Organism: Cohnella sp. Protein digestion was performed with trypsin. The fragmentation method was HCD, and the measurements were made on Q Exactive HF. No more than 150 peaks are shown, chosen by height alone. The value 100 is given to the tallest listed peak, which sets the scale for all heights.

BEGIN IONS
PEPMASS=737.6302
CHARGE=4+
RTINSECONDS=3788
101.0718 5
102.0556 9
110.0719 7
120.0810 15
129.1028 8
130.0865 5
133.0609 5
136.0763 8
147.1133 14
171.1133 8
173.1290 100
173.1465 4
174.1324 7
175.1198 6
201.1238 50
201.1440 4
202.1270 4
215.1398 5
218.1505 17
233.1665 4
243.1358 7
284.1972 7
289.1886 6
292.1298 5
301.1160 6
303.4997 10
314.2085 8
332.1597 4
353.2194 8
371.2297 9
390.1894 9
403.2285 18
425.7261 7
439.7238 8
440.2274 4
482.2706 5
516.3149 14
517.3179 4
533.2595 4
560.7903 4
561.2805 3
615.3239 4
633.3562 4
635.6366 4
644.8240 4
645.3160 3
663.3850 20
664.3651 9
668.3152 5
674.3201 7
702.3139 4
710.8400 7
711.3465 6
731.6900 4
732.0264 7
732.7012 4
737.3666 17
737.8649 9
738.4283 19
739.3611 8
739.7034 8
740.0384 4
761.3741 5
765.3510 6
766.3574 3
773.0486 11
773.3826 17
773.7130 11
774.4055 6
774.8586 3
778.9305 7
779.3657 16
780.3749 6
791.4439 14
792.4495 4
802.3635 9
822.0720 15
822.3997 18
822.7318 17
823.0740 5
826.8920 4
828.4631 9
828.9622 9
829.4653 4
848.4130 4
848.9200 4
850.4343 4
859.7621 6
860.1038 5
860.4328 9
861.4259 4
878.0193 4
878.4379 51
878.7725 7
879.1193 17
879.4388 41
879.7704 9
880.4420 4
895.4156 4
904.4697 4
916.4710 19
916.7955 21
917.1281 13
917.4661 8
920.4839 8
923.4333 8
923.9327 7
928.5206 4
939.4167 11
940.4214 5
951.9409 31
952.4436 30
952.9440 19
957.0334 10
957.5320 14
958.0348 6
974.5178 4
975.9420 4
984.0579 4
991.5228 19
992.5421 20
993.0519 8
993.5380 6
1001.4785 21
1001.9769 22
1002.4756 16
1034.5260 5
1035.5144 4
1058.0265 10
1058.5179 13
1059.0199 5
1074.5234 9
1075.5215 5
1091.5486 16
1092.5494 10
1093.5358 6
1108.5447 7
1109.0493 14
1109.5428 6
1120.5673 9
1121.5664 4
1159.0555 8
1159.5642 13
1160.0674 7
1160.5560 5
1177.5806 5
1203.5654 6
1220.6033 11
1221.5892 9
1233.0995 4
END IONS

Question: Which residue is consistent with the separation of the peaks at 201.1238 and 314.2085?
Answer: Observed 113.0847, residue mass 113.0841, matched to leucine or isoleucine (L/I).

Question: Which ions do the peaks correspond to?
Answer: y1 147.11 | y2 218.15 | y5 533.26 | y8 802.36 | y9 939.42 | y12^2 644.82 | y17^2 923.43 | y18^2 951.94 | y19^2 1001.48 | y20^2 1058.03 | y21^2 1108.54 | y21^3 739.36 | y22^2 1159.06 | y22^3 773.05 | y23^3 822.07 | y24^3 859.76 | y26^3 916.47 | b2 201.12 | b3 314.21 | b4 371.23 | y1-H2O 129.10 | y1-NH3 130.09 | b4-H2O 353.22 | a2 173.13 | internal ILG 284.20 | imm. E 102.06 | imm. H 110.07 | imm. F 120.08 | imm. Y 136.08 | a2 13C 174.13 | b2 13C 202.13 | y22^3 13C 773.38 | y22^3 13C2 773.71 | y23^3 13C 822.40 | y23^3 13C2 822.73 | y24^3 13C 860.10 | y24^3 13C2 860.43 | y17^2 13C 923.93 | y9 13C 940.42 | y18^2 13C 952.44 | y18^2 13C2 952.94 | y19^2 13C 1001.98 | y19^2 13C2 1002.48 | y21^2 13C 1109.05 | y21^2 13C2 1109.54 | y22^2 13C 1159.56 | y22^2 13C2 1160.07

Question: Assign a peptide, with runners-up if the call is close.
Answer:
* SILGLFTTLVGGHAYELHVHGPDADEAK (prob. 0.99)
Further peaks fit a co-eluting peptide: LGEHNIDVLEGNEQFINAAK (3+), giving b2 171.11 | y3 289.19 | y4 403.23 | y5 516.31 | y6 663.39 | b7 779.37 | y7 791.44 | b8 878.44 | y8 920.48 | b9 991.52 | y9 1034.53 | y10 1091.55 | b10 1120.57 | y11 1220.60